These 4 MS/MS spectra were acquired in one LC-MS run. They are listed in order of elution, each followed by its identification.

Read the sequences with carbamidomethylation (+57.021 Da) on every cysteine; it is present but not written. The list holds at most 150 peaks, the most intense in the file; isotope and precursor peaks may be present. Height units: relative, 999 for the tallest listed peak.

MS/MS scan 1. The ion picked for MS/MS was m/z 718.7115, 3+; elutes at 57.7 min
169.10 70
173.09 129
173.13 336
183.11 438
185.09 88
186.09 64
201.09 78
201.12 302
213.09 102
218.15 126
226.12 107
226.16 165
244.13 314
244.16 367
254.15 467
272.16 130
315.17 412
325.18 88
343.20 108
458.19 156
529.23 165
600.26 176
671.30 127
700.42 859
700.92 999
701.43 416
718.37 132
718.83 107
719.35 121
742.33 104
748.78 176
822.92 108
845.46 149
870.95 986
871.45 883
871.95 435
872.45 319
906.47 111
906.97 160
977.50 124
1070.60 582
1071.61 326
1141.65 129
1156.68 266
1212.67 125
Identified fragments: 218.15 is y2 +AK, 845.46 is y8, 1070.60 is y10 +PK, 1141.65 is y11 +A, 1212.67 is y12 +A, 870.95 is y18^2+, 906.47 is y19^2+ +A, 977.50 is y21^2+ +AA, 201.12 is b2 +VT, 272.16 is b3 +A, 343.20 is b4 +A, 183.11 is b2-18, 254.15 is b3-18, 325.18 is b4-18, 173.13 is a2, 244.16 is a3, 169.10 is int AP, 173.09 is int TA, 185.09 is int PS, 201.09 is int EA, 226.12 is int TAA-18, 226.16 is int PK, 244.13 is int TAA, 315.17 is int TAAA, 529.23 is int PSSGEA, 871.45 is y18^2+ isotope, 906.97 is y19^2+ isotope, 1071.61 is y10 isotope
Rank 1: VTAAAPSSGEAAAPKPCVVTAAK
Certainty: 90%

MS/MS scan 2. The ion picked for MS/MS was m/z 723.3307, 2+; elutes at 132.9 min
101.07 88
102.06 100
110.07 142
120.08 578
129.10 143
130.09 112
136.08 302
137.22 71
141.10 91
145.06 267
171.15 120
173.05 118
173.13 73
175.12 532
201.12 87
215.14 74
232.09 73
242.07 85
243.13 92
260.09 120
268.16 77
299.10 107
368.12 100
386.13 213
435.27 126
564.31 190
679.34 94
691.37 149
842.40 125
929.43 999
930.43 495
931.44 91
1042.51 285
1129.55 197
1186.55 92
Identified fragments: 175.12 is y1 +R, 435.27 is y3 +FI, 564.31 is y4 +E, 679.34 is y5 +D, 842.40 is y6 +Y, 929.43 is y7 +S, 1129.55 is y9 +TV, 173.05 is b2 +DG, 260.09 is b3 +S, 242.07 is b3-18, 299.10 is b4-18, 145.06 is a2, 232.09 is a3, 173.13 is int TV-28, 201.12 is int TV, 102.06 is E immonium, 120.08 is F immonium, 136.08 is Y immonium, 930.43 is y7 isotope, 931.44 is y7 2nd isotope
Rank 1: DGSGTVSYDEFIR
Certainty: 99%

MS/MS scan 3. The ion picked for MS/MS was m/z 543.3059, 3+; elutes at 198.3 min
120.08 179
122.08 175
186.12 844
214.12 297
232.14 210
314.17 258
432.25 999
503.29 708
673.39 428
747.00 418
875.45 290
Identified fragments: 232.14 is y2 +GR, 432.25 is y4 +TV, 503.29 is y5 +A, 673.39 is y7 +GL, 875.45 is y9 +SD, 214.12 is b2 +NV, 186.12 is a2, 314.17 is int AEL
Rank 1: NVAELLISDGLATVGR
Certainty: 90%

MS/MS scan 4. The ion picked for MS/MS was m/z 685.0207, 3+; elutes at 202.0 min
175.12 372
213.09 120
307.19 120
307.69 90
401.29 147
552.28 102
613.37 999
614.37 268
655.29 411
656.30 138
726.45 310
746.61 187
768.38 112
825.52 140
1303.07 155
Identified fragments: 175.12 is y1 +R, 401.29 is y3 +LI, 613.37 is y5 +PD, 307.19 is y5^2+, 726.45 is y6 +L, 825.52 is y7 +V, 213.09 is b2 +DP, 655.29 is b6, 307.69 is y5^2+ isotope, 614.37 is y5 isotope, 656.30 is b6 isotope
Rank 1: DPEEIAPFAEEVLPDLIR
Certainty: 90%

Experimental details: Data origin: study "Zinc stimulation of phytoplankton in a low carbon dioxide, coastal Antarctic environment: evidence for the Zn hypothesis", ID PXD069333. Recorded for this sample: organism: marine phytoplankton community (marine metagenome); material: seawater particulate biomass on GFF filter; setting: coastal Antarctic surface ocean, shipboard incubation; treatment: iron + zinc. The peptides come from proteins digested with trypsin. Source instrument: Orbitrap Fusion.